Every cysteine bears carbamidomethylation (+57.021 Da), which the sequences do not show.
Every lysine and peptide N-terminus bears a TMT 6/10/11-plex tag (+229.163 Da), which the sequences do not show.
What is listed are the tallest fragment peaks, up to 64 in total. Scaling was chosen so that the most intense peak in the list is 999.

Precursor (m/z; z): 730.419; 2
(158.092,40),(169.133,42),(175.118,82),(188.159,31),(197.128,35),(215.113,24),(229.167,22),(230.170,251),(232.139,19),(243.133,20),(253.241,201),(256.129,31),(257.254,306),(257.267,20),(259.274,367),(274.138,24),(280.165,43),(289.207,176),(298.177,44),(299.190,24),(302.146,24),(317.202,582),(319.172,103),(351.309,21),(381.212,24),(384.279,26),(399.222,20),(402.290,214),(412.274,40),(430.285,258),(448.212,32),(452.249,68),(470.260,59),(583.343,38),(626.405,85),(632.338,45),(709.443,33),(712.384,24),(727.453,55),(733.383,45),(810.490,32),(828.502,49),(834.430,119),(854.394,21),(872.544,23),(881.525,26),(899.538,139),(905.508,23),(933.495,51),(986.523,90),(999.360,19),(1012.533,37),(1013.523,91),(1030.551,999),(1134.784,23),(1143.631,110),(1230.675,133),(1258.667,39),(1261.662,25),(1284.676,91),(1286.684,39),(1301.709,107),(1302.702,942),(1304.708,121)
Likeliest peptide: SIPVTTAIESGR 99%
Modifications: only the fixed ones
Calculated monoisotopic mass: 1458.8245 Da
Share of listed intensity explained: 59%
Measured neutral mass: 1458.823 Da
Peak identities: 158.092 is y1-NH3, 169.133 is internal PV-CO, 175.118 is y1, 197.128 is internal PV, 215.113 is y2-NH3, 230.170 is whole tag, 232.139 is y2, 243.133 is internal IE, 256.129 is internal TTA-H2O, 274.138 is internal TTA, 280.165 is internal PVT-H2O, 289.207 is a1, 298.177 is internal PVT, 302.146 is y3-NH3, 317.202 is b1, 319.172 is y3, 399.222 is internal PVTT, 402.290 is a2, 412.274 is b2-H2O, 430.285 is b2, 448.212 is y4, 470.260 is internal PVTTA, 583.343 is internal PVTTAI, 626.405 is b4, 632.338 is y6, 709.443 is b5-H2O, 727.453 is b5, 733.383 is y7, 810.490 is b6-H2O, 828.502 is b6, 834.430 is y8, 881.525 is b7-H2O, 899.538 is b7, 933.495 is y9, 1012.533 is y10-H2O, 1013.523 is y10-NH3, 1030.551 is y10, 1143.631 is y11

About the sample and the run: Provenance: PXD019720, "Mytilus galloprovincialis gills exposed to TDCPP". Sample from Mytilus galloprovincialis. Conditions of this sample: run type: fraction series; material: gills; mixed conditions: control, solvent control (acetone) and TDCPP 10 µg/L at 7 and 28 days; extract: high pH reversed-phase peptide fraction; fraction: fraction 5. Proteins were proteolysed with trypsin. Instrument = LTQ Orbitrap Elite.